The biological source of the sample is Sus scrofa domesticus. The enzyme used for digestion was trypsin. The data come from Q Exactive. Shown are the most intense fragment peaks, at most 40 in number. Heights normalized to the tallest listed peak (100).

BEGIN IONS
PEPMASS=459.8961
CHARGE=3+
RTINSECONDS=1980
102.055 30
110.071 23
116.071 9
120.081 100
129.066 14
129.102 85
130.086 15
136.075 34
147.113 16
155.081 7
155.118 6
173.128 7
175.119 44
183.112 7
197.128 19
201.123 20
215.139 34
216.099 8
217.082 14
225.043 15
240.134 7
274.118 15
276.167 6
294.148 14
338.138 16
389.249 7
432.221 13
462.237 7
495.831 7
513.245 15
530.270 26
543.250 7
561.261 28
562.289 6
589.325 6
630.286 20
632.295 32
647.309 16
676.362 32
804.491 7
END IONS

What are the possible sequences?
1) KFDAANVAEQER (confident)

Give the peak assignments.
175.119 y1+, 432.221 y3+, 561.261 y4+, 632.295 y5+, 276.167 b2+, 462.237 b4+, 647.309 b6+, 543.250 y4-H2O+, 630.286 b6-NH3+, 102.055 Imm-E, 120.081 Imm-F

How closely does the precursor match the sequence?
The deviation from the calculated m/z of 459.8968 is -1.4 ppm.